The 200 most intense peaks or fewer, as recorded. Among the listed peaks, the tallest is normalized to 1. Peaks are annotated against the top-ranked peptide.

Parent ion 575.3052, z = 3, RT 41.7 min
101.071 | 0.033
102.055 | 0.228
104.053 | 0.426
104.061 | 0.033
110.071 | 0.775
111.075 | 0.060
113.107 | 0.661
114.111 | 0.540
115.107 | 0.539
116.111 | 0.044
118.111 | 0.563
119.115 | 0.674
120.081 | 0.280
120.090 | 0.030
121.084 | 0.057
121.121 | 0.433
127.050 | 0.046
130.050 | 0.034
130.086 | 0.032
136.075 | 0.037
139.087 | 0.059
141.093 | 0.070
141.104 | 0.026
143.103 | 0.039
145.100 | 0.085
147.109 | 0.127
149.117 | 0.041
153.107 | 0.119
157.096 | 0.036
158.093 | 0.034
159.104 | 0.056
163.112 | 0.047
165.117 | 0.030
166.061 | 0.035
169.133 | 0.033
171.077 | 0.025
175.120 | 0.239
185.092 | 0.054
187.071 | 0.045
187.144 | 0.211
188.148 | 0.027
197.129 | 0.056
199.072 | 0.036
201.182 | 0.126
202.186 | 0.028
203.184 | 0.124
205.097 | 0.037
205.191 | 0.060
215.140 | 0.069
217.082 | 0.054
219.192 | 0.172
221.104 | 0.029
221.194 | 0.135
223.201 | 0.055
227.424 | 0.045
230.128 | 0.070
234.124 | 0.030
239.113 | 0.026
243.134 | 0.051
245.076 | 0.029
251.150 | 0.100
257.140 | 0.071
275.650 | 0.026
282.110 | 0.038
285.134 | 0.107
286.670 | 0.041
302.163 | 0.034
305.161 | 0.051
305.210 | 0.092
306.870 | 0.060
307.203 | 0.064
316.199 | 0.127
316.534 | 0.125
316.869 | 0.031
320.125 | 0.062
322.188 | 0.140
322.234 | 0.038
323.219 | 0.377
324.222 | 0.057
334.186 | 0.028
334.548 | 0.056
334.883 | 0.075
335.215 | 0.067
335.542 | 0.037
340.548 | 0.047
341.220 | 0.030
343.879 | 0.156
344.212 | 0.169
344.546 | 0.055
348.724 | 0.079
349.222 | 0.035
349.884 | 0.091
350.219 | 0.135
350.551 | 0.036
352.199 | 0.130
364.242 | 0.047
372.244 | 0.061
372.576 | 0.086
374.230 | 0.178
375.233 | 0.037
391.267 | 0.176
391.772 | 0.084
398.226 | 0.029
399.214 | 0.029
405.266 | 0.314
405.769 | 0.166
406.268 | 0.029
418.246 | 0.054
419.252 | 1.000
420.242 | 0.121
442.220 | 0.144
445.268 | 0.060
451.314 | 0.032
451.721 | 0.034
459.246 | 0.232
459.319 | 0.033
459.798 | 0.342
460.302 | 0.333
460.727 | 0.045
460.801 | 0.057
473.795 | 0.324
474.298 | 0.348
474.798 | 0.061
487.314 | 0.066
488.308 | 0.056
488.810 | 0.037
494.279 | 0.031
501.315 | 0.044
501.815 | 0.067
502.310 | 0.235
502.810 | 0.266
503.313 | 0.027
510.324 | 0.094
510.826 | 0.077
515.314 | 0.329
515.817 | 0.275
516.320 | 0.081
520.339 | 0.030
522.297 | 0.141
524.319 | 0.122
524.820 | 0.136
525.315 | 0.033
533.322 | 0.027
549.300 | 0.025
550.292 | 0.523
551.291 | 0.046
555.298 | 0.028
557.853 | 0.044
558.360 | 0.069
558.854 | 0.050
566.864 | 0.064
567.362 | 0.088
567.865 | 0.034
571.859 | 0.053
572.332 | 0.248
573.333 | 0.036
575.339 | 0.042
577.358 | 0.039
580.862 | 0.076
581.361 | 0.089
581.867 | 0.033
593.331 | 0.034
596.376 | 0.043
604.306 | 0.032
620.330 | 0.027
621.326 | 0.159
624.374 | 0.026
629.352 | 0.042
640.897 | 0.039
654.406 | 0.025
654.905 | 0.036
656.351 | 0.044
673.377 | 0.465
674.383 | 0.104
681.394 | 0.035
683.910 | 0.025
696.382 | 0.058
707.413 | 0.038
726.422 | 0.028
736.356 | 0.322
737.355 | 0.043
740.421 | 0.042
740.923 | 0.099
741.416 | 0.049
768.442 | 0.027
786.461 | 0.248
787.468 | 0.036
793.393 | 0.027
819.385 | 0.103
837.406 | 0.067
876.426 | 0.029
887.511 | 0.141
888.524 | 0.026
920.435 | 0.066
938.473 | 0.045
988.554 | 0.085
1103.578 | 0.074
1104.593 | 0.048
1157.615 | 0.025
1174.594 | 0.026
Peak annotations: 175.120 y1 | 322.188 y2 | 459.246 y3 | 230.128 y3++ | 572.332 y4 | 286.670 y4++ | 673.377 y5 | 786.461 y6 | 887.511 y7 | 988.554 y8 | 1103.578 y9 | 419.252 b1 | 550.292 b2 | 621.326 b3 | 736.356 b4 | 837.406 b5 | 938.473 b6 | 158.093 y1-NH3 | 305.161 y2-NH3 | 442.220 y3-NH3 | 555.298 y4-NH3 | 656.351 y5-NH3 | 768.442 y6-H2O | 1157.615 y10-NH3 | 604.306 b3-NH3 | 819.385 b5-H2O | 920.435 b6-H2O | 391.267 a1 | 522.297 a2 | 593.331 a3 | 187.071 internal AD | 187.144 internal TL-CO | 197.129 internal TL-H2O | 199.072 internal DT-H2O | 215.140 internal TL | 217.082 internal DT | 251.150 internal LH | 257.140 internal HF-CO | 285.134 internal HF | 334.186 internal TLH-H2O | 352.199 internal TLH | 104.053 immonium M | 110.071 immonium H | 305.210 whole tag | 113.107 tag reporter | 114.111 tag reporter | 115.107 tag reporter | 116.111 tag reporter | 118.111 tag reporter | 119.115 tag reporter | 121.121 tag reporter | 111.075 immonium H isotope | 188.148 internal TL-CO isotope | 551.291 b2 isotope | 573.333 y4 isotope | 674.383 y5 isotope | 737.355 b4 isotope | 787.468 y6 isotope
Candidate: (itraq8)-NMADTTLTLHFR
Chance of being right: 99%
Molecular formula: C68[13C]7H122N21[15N]O22S
Theoretical neutral mass: 1722.9030 Da
Mass error: -5.3 ppm

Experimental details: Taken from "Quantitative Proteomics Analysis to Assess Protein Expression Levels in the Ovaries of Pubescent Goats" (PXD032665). The sample is from Capra hircus. Sample details: strain: Anhui white goat; material: ovary; itraq mix: prepubertal and pubertal ovaries. Peptides were produced with trypsin as the protease. The spectra were recorded on Q Exactive HF.